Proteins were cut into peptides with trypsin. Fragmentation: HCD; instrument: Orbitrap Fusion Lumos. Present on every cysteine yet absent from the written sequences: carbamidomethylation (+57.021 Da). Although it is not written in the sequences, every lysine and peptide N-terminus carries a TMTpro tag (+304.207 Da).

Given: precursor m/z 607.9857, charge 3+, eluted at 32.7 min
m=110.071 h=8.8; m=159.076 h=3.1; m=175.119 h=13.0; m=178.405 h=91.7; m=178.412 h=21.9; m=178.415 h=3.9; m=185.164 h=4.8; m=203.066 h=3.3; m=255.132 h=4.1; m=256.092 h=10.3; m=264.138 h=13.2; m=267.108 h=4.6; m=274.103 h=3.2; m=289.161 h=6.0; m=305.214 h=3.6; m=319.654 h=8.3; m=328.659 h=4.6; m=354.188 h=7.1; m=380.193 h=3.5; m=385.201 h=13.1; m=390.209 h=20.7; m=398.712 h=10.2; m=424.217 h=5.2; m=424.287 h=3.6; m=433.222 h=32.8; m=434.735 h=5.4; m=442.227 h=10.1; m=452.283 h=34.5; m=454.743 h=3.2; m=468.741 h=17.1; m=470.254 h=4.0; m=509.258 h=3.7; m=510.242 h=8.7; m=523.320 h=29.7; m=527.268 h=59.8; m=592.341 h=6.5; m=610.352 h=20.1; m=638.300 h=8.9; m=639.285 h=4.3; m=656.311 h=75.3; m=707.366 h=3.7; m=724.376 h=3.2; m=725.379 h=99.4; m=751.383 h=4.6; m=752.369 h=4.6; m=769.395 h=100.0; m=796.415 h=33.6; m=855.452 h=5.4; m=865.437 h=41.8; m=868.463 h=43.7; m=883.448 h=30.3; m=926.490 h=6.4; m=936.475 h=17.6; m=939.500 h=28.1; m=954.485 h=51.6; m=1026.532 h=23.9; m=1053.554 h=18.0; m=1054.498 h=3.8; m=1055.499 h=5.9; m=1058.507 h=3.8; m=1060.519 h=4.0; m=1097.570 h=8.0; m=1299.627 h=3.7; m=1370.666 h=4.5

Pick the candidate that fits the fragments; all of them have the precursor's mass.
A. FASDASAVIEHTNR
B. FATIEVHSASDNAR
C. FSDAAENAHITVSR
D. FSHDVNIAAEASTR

A - FASDASAVIEHTNR.

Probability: 99%
Peak assignments: y1 at 175.119; y2 at 289.161; y3 at 390.209; y4 at 527.268; y4 2+ at 264.138; y5 at 656.311; y5 2+ at 328.659; y6 at 769.395; y6 2+ at 385.201; y7 at 868.463; y7 2+ at 434.735; y8 at 939.500; y8 2+ at 470.254; y9 at 1026.532; y10 at 1097.570; y12 at 1299.627; y13 at 1370.666; b1 at 452.283; b2 at 523.320; b3 at 610.352; b4 at 725.379; b5 at 796.415; b6 at 883.448; b7 at 954.485; b8 at 1053.554; y4-H2O at 509.258; y4-NH3 at 510.242; y4-H2O 2+ at 255.132; y5-H2O at 638.300; y5-NH3 at 639.285; y5-H2O 2+ at 319.654; y6-H2O at 751.383; y6-NH3 at 752.369; b3-H2O at 592.341; b4-H2O at 707.366; b6-H2O at 865.437; b7-H2O at 936.475; a1 at 424.287; a6 at 855.452; a7 at 926.490; int. AS at 159.076; int. SD at 203.066; int. ASD-H2O at 256.092; int. EH at 267.108; int. ASD at 274.103; int. IEH at 380.193; Imm-H at 110.071; whole tag at 305.214